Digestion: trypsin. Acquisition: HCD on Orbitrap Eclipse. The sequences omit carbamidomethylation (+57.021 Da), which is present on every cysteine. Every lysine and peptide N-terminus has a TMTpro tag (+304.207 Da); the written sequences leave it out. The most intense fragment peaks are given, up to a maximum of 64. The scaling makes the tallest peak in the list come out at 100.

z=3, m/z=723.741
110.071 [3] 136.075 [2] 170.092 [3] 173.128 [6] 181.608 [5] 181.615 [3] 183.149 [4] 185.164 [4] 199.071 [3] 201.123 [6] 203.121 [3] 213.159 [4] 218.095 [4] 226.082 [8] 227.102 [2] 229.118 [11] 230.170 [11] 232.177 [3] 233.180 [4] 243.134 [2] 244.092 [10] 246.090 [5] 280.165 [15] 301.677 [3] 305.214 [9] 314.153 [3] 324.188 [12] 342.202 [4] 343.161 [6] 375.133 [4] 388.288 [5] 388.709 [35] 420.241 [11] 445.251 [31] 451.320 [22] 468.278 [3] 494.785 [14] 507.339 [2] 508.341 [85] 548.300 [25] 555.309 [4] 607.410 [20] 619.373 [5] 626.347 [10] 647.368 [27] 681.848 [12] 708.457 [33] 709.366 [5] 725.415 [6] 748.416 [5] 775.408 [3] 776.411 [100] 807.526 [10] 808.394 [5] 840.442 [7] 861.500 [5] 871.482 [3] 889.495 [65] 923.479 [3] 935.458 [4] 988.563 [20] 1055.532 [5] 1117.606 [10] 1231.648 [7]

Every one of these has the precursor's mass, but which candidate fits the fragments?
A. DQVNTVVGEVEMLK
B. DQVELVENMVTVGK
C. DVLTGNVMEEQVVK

Answer: B

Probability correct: 99%
Assigned peaks: 776.411: b4; 508.341: y2; 889.495: b5; 708.457: y4; 647.368: b3; 548.300: b2; 451.320: y1; 607.410: y3; 988.563: b6; 420.241: b1; 229.118: internal VE; 1117.606: b7; 807.526: y5; 244.092: internal EN; 305.214: cleaved tag; 226.082: internal EN-H2O; 1231.648: b8; 343.161: internal VEN; 201.123: internal VT; 173.128: internal VT-CO; 861.500: a5; 246.090: internal NM; 748.416: a4; 619.373: a3; 218.095: internal NM-CO; 375.133: internal ENM; 213.159: internal LV; 342.202: internal VEL; 185.164: internal LV-CO; 871.482: b5-H2O; 243.134: internal EL